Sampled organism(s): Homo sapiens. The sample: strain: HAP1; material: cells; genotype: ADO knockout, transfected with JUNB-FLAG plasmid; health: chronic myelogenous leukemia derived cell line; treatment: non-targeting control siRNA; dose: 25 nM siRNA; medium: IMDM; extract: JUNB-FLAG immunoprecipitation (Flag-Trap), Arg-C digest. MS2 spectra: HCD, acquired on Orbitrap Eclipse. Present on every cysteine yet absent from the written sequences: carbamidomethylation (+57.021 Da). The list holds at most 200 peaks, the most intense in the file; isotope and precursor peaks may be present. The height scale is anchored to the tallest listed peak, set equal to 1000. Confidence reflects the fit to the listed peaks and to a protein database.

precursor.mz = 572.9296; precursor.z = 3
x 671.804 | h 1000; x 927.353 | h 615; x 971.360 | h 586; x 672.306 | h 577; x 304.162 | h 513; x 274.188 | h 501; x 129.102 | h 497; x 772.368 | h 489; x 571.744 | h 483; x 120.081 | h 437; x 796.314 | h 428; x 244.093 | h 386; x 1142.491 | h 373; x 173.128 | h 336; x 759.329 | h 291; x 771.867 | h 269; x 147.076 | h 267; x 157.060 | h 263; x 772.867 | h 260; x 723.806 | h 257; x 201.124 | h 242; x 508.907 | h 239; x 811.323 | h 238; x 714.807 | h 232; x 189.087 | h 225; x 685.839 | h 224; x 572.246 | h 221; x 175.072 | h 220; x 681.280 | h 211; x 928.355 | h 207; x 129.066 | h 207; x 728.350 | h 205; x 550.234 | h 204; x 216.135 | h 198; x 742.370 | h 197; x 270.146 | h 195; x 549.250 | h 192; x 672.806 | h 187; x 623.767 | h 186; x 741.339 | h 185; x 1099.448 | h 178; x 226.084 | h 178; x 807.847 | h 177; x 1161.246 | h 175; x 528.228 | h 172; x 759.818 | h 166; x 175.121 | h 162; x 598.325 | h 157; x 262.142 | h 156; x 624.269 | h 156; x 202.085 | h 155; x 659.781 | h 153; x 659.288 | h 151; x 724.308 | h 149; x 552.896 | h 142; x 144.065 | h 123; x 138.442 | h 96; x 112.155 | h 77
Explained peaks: 175.121 y1 | 304.162 y2 | 681.280 y5 | 796.314 y6 | 927.353 y7 | 528.228 y8^2+ | 1142.491 y9 | 671.804 y11^2+ | 728.350 y12^2+ | 771.867 y13^2+ | 175.072 b2 | 157.060 b2-H2O | 244.093 b3-H2O | 147.076 a2 | 173.128 internal-SL-CO | 201.124 internal-SL | 216.135 internal-SK | 120.081 imm. F | 672.306 y11^2+ M+1 | 672.806 y11^2+ M+2 | 772.368 y13^2+ M+1 | 772.867 y13^2+ M+2 | 928.355 y7 M+1
Ranking: {"SSSLSLSKMDFDDER": 0.99}
Mods: none
Chemical formula: C70H113N19O29S
Matched intensity: 51%
Bond coverage: 10 of 14
Source protein: Centrosomal P4.1-associated protein (CPAP, Q9HC77)
Location: 783-797
Protein's organism: Homo sapiens
Measured neutral mass: 1715.767 Da